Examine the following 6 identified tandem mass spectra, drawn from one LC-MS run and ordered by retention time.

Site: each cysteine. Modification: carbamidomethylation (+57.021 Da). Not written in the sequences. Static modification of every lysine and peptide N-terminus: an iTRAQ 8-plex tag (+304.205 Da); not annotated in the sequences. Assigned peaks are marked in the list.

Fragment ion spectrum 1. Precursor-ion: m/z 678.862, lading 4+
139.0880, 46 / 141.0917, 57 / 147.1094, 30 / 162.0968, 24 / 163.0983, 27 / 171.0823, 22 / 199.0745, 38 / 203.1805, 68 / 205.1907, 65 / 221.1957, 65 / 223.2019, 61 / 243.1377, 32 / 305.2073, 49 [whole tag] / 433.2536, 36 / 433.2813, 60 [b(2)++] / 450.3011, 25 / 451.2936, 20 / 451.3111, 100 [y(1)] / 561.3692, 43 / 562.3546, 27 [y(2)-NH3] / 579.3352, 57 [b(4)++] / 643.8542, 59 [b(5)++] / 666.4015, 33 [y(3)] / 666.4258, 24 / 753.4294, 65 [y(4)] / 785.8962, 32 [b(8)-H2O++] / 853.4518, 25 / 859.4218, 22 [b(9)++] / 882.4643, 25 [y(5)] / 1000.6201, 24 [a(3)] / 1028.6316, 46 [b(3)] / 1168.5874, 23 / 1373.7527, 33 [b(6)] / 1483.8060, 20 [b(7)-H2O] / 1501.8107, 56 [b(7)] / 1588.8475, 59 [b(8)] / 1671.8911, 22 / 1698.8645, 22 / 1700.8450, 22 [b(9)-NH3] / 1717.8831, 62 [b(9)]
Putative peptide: QKYEESQSELESSQK (99%)
Modified residues: only the fixed ones; Explained intensity: 52%; Protein's organism: Felis catus; Observed mass: 2711.419 Da

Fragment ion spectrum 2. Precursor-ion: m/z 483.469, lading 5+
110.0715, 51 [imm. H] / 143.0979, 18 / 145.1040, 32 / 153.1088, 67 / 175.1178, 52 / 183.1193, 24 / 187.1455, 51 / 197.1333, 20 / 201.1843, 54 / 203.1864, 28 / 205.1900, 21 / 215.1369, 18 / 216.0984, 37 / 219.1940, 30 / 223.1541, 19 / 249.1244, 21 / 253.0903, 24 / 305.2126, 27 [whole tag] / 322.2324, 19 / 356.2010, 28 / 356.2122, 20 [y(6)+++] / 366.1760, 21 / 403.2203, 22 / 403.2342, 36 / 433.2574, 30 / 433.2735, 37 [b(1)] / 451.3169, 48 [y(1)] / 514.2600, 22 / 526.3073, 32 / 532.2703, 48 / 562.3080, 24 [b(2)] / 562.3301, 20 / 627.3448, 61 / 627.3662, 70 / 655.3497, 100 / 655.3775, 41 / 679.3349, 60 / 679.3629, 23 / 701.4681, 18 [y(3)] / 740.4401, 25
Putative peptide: QEATLSQVADHLDHIK (90%)
Modified residues: only the fixed ones; Explained intensity: 16%; Observed mass: 2412.309 Da

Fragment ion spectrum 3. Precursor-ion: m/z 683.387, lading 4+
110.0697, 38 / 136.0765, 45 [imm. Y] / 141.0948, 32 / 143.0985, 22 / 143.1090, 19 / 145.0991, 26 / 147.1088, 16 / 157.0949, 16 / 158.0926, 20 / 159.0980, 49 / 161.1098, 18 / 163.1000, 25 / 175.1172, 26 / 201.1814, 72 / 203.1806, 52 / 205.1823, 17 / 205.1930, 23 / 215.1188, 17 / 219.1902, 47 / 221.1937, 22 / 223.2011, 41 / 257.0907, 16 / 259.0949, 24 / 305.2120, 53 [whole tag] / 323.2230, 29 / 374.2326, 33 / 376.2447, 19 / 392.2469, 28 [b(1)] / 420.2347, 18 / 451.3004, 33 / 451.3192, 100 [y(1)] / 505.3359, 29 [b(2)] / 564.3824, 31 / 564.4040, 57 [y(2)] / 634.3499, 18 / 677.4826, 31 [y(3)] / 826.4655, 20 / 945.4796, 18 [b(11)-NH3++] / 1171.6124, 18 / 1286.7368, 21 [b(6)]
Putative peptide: SIYGEKFDDENFILK (90%)
Modified residues: only the fixed ones; Explained intensity: 31%; Observed mass: 2729.519 Da

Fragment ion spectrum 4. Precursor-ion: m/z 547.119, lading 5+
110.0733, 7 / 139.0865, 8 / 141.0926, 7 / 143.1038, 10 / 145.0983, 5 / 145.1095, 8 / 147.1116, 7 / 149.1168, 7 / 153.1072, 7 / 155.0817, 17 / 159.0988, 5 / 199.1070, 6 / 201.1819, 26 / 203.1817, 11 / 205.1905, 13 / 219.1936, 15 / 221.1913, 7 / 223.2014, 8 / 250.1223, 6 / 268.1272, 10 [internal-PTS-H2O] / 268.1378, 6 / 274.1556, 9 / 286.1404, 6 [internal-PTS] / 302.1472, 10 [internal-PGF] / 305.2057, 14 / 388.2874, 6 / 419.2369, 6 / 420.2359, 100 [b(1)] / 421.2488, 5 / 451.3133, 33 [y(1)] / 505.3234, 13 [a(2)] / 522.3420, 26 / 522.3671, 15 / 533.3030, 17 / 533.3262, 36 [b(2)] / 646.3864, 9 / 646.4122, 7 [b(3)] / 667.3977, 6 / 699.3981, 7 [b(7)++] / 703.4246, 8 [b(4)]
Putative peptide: DIIGM(+15.99)DKPTSLPGFLAK (90%)
Modified residues: oxidation on M5; Explained intensity: 43%; Protein's organism: Felis catus; Observed mass: 2730.559 Da

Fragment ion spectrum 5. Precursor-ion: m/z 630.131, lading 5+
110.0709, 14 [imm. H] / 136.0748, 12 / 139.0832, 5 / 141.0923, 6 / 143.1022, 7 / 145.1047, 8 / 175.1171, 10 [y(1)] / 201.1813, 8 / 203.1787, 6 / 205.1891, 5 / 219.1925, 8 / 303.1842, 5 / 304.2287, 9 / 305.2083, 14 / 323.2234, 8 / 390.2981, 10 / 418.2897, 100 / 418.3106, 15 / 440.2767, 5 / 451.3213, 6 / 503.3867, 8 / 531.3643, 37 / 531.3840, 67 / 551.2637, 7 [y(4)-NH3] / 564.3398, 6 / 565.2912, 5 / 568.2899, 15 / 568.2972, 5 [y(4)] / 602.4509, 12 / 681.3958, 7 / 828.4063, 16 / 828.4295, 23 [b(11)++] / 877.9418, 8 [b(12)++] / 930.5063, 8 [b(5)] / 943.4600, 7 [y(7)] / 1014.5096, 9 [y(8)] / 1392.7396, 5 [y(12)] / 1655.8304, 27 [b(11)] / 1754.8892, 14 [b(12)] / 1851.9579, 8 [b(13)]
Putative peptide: ERPQDRPEDLDVPPALADFIHQQR (90%)
Modified residues: only the fixed ones; Explained intensity: 26%; Protein's organism: Felis catus; Observed mass: 3145.619 Da

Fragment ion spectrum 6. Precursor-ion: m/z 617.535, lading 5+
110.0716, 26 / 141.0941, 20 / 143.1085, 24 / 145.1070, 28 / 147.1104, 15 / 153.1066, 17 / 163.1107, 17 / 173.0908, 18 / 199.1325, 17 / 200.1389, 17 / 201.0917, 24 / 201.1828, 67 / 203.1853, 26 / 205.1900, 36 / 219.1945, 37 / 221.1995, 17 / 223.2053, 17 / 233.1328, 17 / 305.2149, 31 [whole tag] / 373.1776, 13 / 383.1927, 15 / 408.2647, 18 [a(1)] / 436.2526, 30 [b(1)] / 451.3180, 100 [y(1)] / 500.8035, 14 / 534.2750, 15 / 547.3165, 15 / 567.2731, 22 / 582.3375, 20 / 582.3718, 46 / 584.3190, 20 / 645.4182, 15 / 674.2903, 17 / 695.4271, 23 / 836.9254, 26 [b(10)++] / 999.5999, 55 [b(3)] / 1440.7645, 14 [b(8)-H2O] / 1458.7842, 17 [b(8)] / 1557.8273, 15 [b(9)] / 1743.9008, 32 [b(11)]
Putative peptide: MMKPGSMSVDAFLAEANLMK (90%)
Modified residues: only the fixed ones; Explained intensity: 33%; Protein's organism: Felis catus; Observed mass: 3082.639 Da

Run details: Organism(s): Felis catus. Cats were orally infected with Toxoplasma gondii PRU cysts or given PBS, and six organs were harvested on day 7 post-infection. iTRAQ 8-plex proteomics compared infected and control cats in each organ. The protease used was trypsin. Data acquired on TripleTOF 5600.